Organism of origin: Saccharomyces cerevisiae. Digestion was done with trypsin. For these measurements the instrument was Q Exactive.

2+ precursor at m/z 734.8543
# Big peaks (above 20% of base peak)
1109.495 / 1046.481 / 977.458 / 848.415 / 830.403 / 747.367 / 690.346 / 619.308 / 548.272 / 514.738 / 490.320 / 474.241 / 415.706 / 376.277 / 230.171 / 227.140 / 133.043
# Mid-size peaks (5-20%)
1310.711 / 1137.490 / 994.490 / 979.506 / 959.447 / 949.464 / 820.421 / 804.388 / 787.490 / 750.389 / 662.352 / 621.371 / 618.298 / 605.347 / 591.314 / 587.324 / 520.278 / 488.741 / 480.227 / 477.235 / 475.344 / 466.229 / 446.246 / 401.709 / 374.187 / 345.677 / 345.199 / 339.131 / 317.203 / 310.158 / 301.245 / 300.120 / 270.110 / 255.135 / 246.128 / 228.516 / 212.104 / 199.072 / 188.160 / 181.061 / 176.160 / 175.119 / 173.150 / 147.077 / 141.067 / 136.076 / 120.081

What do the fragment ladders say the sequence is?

The 2+ precursor ion, m/z 734.8543, has neutral mass 1467.694 Da.

b series, read from the N-terminus, beginning at a proton (1.007):
b1 317.203: +316.196 = S with the terminal +229.16
b2 477.235: +160.032 = C(+57.02)
b3 548.272: +71.037 = A
b4 619.308: +71.036 = A
b5 690.346: +71.038 = A
b6 747.367: +57.021 = G
b7 848.415: +101.048 = T
b8 977.458: +129.043 = E
b9 1137.490: +160.032 = C(+57.02)
MH+ - H2O - last b ion: 313.20 = an unassigned stretch

So far the sequence reads (tmt)-SC(cam)AAAGTEC(cam)(313.20 Da), with masses in place of the unread parts.

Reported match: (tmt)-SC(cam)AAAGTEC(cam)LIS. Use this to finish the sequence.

Gap 313.20 -> LIS (313.200)
Its calculated mass is 1467.690 Da, and the precursor gives 1467.694.

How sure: near certain
Peaks accounted for: 133.043 (imm(C(cam))), 230.171 (intact tag), 317.203 (b1), 474.241 (y4-H2O), 477.235 (b2), 520.278 (a3), 548.272 (b3), 591.314 (a4), 619.308 (b4), 662.352 (a5), 690.346 (b5), 747.367 (b6), 820.421 (a7), 830.403 (b7-H2O), 848.415 (b7), 949.464 (a8), 959.447 (b8-H2O), 977.458 (b8), 1109.495 (a9), 1137.490 (b9)